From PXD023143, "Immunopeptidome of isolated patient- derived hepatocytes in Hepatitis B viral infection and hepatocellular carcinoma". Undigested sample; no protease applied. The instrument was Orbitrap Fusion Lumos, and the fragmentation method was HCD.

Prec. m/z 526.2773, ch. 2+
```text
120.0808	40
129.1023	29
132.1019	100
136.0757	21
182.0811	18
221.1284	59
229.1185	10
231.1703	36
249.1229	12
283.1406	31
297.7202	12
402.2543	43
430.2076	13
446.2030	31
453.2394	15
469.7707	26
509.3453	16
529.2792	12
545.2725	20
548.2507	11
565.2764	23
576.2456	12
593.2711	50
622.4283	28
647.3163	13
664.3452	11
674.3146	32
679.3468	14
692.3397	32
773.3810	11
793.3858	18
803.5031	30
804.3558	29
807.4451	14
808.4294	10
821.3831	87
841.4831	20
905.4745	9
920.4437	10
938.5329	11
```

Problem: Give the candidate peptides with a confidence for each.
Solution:
  FPANYVEVL - strong

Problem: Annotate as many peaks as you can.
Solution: 120.0808 -> imm F, 132.1019 -> y1, 136.0757 -> imm Y, 229.1185 -> internal VE, 231.1703 -> y2, 283.1406 -> internal PAN, 430.2076 -> b4, 446.2030 -> internal PANY, 545.2725 -> internal PANYV, 565.2764 -> a5, 576.2456 -> b5-NH3, 593.2711 -> b5, 664.3452 -> a6, 674.3146 -> internal PANYVE, 692.3397 -> b6, 793.3858 -> a7, 804.3558 -> b7-NH3, 821.3831 -> b7, 920.4437 -> b8

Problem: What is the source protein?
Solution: Vinexin (SORBS3, O60504), residues 429 to 437.

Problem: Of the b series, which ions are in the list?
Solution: b4, b5, b6, b7 and b8.

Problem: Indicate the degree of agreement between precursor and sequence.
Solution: Since the calculated m/z is 526.2766, the error works out to +1.4 ppm.

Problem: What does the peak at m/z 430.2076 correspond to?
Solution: The identity of the m/z 430.2076 peak is b4: the first 4 residues (FPAN), charge 1+.